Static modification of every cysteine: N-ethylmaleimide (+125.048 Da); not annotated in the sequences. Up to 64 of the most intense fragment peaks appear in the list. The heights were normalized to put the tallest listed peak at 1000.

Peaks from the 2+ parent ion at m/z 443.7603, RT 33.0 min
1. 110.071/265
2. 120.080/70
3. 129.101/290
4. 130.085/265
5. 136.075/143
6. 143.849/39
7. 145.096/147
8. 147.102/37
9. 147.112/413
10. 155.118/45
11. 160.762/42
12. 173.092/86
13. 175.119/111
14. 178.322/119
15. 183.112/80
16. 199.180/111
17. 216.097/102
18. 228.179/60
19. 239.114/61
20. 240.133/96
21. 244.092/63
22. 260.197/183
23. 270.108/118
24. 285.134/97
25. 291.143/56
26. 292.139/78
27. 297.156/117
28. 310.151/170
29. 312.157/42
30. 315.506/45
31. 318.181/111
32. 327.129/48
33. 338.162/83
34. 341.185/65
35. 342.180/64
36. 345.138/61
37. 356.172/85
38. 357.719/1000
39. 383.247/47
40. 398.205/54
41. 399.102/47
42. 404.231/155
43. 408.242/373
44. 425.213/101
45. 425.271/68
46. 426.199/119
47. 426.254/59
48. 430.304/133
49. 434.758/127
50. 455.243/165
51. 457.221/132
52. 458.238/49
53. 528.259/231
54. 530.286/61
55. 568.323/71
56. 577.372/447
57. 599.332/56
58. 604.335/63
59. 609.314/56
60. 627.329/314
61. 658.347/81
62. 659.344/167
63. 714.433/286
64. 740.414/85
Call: ATHFAVLK, confident
Formula: C42H67N11O10; Mass error: -1.3 ppm; Matched intensity: 66%; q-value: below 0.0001; Order not shown by the fragments: none
Assignments:
1. 110.071/265 H immonium
2. 120.080/70 F immonium
3. 129.101/290 y1-H2O
4. 130.085/265 y1-NH3
5. 136.075/143 ?
6. 143.849/39 ?
7. 145.096/147 a2
8. 147.102/37 ?
9. 147.112/413 y1
10. 155.118/45 ?
11. 160.762/42 ?
12. 173.092/86 b2
13. 175.119/111 ?
14. 178.322/119 ?
15. 183.112/80 ?
16. 199.180/111 ?
17. 216.097/102 ?
18. 228.179/60 ?
19. 239.114/61 internal TH
20. 240.133/96 ?
21. 244.092/63 ?
22. 260.197/183 y2
23. 270.108/118 ?
24. 285.134/97 internal HF
25. 291.143/56 ?
26. 292.139/78 b3-H2O
27. 297.156/117 ?
28. 310.151/170 b3
29. 312.157/42 ?
30. 315.506/45 ?
31. 318.181/111 internal FAV
32. 327.129/48 ?
33. 338.162/83 ?
34. 341.185/65 ?
35. 342.180/64 ?
36. 345.138/61 ?
37. 356.172/85 internal HFA
38. 357.719/1000 y6^2
39. 383.247/47 ?
40. 398.205/54 ?
41. 399.102/47 ?
42. 404.231/155 ?
43. 408.242/373 y7^2
44. 425.213/101 ?
45. 425.271/68 ?
46. 426.199/119 ?
47. 426.254/59 ?
48. 430.304/133 y4
49. 434.758/127 precursor-H2O^2
50. 455.243/165 internal HFAV
51. 457.221/132 b4
52. 458.238/49 ?
53. 528.259/231 b5
54. 530.286/61 ?
55. 568.323/71 ?
56. 577.372/447 y5
57. 599.332/56 a6
58. 604.335/63 ?
59. 609.314/56 b6-H2O
60. 627.329/314 b6
61. 658.347/81 ?
62. 659.344/167 ?
63. 714.433/286 y6
64. 740.414/85 b7

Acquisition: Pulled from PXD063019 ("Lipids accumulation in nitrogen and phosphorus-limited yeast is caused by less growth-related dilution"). The study's record names Yarrowia lipolytica and Rhodotorula toruloides. Conditions of this sample: strain: IFO0880; material: cells; method: label-free data-dependent acquisition, Orbitrap Fusion Lumos. Digestion enzyme: trypsin. The data were collected using HCD fragmentation.